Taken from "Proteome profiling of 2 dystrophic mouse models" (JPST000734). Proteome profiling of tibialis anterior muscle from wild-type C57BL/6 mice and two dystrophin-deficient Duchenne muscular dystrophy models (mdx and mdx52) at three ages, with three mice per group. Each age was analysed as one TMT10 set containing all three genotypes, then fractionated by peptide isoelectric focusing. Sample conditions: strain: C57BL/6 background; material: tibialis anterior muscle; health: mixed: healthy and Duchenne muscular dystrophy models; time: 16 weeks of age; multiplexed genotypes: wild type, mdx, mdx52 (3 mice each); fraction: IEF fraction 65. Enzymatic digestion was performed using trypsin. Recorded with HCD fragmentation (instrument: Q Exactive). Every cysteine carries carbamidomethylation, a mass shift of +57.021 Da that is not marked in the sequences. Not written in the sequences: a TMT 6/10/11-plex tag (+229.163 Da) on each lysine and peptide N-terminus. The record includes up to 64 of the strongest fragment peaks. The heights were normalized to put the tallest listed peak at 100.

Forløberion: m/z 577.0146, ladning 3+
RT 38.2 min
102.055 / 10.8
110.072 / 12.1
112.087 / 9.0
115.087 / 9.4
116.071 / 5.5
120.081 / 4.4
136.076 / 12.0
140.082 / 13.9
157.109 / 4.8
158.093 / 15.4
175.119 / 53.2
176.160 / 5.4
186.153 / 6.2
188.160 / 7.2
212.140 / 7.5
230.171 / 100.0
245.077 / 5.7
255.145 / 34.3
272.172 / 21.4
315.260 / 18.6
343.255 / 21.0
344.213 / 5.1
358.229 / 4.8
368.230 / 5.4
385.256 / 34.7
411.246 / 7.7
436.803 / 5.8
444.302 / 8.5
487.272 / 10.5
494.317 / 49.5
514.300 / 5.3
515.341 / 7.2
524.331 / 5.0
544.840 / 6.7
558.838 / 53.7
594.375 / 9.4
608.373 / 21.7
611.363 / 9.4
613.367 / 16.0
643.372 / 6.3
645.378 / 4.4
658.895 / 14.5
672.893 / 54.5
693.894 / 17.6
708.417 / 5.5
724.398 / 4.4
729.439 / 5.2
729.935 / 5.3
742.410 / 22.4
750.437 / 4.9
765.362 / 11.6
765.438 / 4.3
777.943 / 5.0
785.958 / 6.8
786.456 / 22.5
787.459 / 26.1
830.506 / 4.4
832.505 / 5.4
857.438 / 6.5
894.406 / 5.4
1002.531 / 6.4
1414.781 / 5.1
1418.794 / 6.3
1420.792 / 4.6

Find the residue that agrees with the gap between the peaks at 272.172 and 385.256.
Gap: 113.084 | Match: leucine or isoleucine (L/I) | Residue mass: 113.084

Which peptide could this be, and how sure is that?
ITAKDEVELPR
Match probability: 99%

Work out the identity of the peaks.
| m/z | ion |
|---|---|
| 102.055 | imm E |
| 112.087 | imm R-NH3 |
| 157.109 | y1-H2O |
| 158.093 | y1-NH3 |
| 175.119 | y1 |
| 230.171 | whole tag |
| 245.077 | int. DE |
| 255.145 | y2-NH3 |
| 272.172 | y2 |
| 315.260 | a1 |
| 343.255 | b1 |
| 368.230 | y3-NH3 |
| 385.256 | y3 |
| 436.803 | b4^2+ |
| 444.302 | b2 |
| 494.317 | b5^2+ |
| 514.300 | y4 |
| 515.341 | b3 |
| 558.838 | b6^2+ |
| 608.373 | b7^2+ |
| 613.367 | y5 |
| 643.372 | y9^2+ |
| 645.378 | int. TAKD |
| 672.893 | b8^2+ |
| 693.894 | y10^2+ |
| 724.398 | y6-H2O |
| 729.439 | b9^2+ |
| 729.935 | b9^2+ M+1 |
| 742.410 | y6 |
| 857.438 | y7 |

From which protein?
Titin (Ttn, A2ASS6), residues 25403 to 25413.

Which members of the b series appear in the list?
b1, b2, b3, b4, b5, b6, b7, b8 and b9.

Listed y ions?
y1, y2, y3, y4, y5, y6, y7, y9 and y10.

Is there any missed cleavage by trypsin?
1; cleavage was missed after K4.